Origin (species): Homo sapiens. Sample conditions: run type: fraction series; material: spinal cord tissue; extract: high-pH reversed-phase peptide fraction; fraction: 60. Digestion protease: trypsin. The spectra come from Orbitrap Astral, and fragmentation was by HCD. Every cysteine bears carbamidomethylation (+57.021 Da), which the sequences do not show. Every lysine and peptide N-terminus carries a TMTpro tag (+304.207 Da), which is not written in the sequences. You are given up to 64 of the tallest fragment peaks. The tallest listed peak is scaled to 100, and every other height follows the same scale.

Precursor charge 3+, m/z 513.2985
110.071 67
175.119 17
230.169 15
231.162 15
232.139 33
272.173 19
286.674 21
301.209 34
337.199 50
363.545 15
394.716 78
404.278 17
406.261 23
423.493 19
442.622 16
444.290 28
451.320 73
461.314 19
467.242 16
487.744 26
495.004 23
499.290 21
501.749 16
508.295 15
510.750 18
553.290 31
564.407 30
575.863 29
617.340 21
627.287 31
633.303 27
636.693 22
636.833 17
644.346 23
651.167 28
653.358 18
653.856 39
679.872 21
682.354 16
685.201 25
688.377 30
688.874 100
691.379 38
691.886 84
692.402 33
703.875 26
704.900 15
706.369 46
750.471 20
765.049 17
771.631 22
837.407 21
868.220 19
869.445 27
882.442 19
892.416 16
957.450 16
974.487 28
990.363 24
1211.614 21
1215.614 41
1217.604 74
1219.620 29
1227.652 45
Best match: RPDDGELK
Confidence: 95%
Calculated mass: 1536.8757 Da
Matched intensity: 19%
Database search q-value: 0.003
Protein: Acyl-CoA-binding domain-containing protein 7 (ACBD7, Q8N6N7)
Position in protein: 20-27
Neutral mass: 1536.874 Da
Assigned peaks:
| m/z | ion |
|---|---|
| 231.16 | b1++ |
| 337.20 | b3++ |
| 394.72 | b4++ |
| 451.32 | y1+ |
| 461.31 | b1+ |
| 487.74 | b6++ |
| 564.41 | y2+ |
| 750.47 | y4+ |
| 957.45 | b6-NH3+ |
| 974.49 | b6+ |